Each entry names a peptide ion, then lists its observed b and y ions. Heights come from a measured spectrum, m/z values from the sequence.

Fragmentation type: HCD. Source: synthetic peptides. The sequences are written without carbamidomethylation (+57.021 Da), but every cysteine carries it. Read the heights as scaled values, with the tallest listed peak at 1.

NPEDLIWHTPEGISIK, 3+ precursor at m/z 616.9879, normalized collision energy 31
(147.113 0.916) [y(1)]
(212.103 0.243) [b(2)]
(260.197 0.513) [y(2)]
(341.146 0.153) [b(3)]
(347.229 0.723) [y(3)]
(372.219 0.192) [y(7)^2]
(422.742 0.065) [y(8)^2]
(456.173 0.087) [b(4)]
(460.313 0.312) [y(4)]
(491.272 0.370) [y(9)^2]
(503.243 0.052) [b(8)^2]
(517.334 0.353) [y(5)]
(569.257 0.061) [b(5)]
(584.311 0.260) [y(10)^2]
(640.854 0.193) [y(11)^2]
(646.377 0.100) [y(6)]
(666.815 0.031) [b(11)^2]
(682.341 0.094) [b(6)]
(695.325 0.047) [b(12)^2]
(697.396 0.154) [y(12)^2]
(743.430 1.000) [y(7)]
(751.867 0.013) [b(13)^2]
(754.909 0.135) [y(13)^2]
(795.383 0.040) [b(14)^2]
(819.430 0.383) [y(14)^2]
(844.477 0.521) [y(8)]
(867.957 0.079) [y(15)^2]
(981.536 0.204) [y(9)]
(1106.526 0.010) [b(9)]
(1167.616 0.095) [y(10)]
(1280.700 0.007) [y(11)]

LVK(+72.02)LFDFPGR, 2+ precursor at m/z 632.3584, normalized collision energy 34
(175.119 0.153) [y(1)]
(213.160 0.118) [b(2)]
(232.140 0.035) [y(2)]
(329.193 0.297) [y(3)]
(413.276 0.479) [b(3)]
(468.265 0.014) [b(7)^2]
(476.262 1.000) [y(4)]
(526.282 0.037) [y(8)^2]
(526.360 0.026) [b(4)]
(545.303 0.013) [b(9)^2]
(591.289 0.295) [y(5)]
(738.357 0.925) [y(6)]
(851.441 0.976) [y(7)]
(1051.557 0.820) [y(8)]
(1150.625 0.044) [y(9)]

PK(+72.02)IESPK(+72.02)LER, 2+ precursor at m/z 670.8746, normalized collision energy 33
(175.119 0.211) [y(1)]
(298.176 0.613) [b(2)]
(304.162 0.031) [y(2)]
(411.260 0.152) [b(3)]
(417.246 0.032) [y(3)]
(540.303 0.056) [b(4)]
(622.348 0.021) [y(9)^2]
(627.335 0.037) [b(5)]
(714.414 0.197) [y(5)]
(801.446 0.338) [y(6)]
(930.489 0.661) [y(7)]
(1043.573 1.000) [y(8)]
(1243.689 0.242) [y(9)]